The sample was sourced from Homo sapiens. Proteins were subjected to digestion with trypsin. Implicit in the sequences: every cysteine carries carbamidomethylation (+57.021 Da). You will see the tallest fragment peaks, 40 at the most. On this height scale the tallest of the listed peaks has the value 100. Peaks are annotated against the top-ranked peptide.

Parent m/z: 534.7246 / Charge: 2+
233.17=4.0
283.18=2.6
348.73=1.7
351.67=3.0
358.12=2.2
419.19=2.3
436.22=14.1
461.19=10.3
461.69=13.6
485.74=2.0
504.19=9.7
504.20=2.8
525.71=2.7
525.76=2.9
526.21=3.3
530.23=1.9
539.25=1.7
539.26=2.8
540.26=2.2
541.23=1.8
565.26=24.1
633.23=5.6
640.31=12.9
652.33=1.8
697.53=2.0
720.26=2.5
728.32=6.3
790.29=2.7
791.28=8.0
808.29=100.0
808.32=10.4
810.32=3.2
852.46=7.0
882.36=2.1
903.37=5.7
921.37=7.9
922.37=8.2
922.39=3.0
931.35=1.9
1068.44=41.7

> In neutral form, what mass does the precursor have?
1067.435 Da; that is (m/z − 1.00728) times 2.

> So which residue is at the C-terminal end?
Arginine, written R.

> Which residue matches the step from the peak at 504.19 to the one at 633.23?
For a gap of 129.04, the match is glutamate (E), with residue mass 129.04.

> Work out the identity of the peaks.
808.29 y6; 1068.44 parent; 565.26 y5; 436.22 y4; 461.19 y7 2+; 504.19 b3; 922.37 y7 13C; 921.37 y7; 903.37 y7-H2O; 633.23 b4; 233.17 a2; 526.21 parent-NH3 2+; 525.71 parent-H2O 2+; 720.26 b5; 419.19 y4-NH3

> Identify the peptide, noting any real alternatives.
FLY(ph)ESSSR
Match confidence: 0.99

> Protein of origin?
Condensin-2 complex subunit G2 (NCAPG2, Q86XI2), residues 1128 to 1135.